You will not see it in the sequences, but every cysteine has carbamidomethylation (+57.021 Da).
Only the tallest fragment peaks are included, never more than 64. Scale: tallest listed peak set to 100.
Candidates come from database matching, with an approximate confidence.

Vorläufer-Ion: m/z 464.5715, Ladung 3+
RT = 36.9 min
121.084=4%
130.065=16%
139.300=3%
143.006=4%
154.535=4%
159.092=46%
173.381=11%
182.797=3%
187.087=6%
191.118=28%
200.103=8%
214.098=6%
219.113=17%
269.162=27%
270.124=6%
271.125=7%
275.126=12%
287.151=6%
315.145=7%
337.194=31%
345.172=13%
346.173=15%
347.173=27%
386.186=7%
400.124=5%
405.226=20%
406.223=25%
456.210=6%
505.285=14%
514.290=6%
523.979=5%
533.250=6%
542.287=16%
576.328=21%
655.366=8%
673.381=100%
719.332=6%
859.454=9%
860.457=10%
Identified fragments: 269.162: y2; 406.223: y3; 505.285: y4; 576.328: y5; 673.381: y6; 337.194: y6^2+; 859.454: y7; 219.113: b2; 347.173: b3; 533.250: b4; 719.332: b5; 191.118: a2; 200.103: int(AQ); 275.126: int(HH); 287.151: int(QW-CO); 315.145: int(QW); 386.186: int(AQW); 405.226: int(PAVH); 542.287: int(PAVHH); 159.092: imm. W; 860.457: y7 isotope
Best hit: FAQWWPAVHHL [secure, 99%]
Formula: C70H90N18O13
Monoisotopic mass: 1390.6935 Da
Mass error: -0.6 ppm
Intensity explained: 78%
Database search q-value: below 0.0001
Source protein: Methionine--tRNA ligase (metG, A0A0D8FYT4)
Species: Ferrimicrobium acidiphilum
Precursor neutral mass: 1390.693 Da
Cleavage: one end was not made by the enzyme
Order not fixed by the main ion series: F1-A2, H10-L11

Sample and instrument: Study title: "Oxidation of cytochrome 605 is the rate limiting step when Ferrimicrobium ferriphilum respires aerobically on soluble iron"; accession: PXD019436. Species of origin: Ferrimicrobium acidiphilum DSM 19497. Experimental condition: strain: DSM 19497; material: cells. The enzyme used for digestion was trypsin. Instrument and fragmentation method: Orbitrap Fusion, HCD.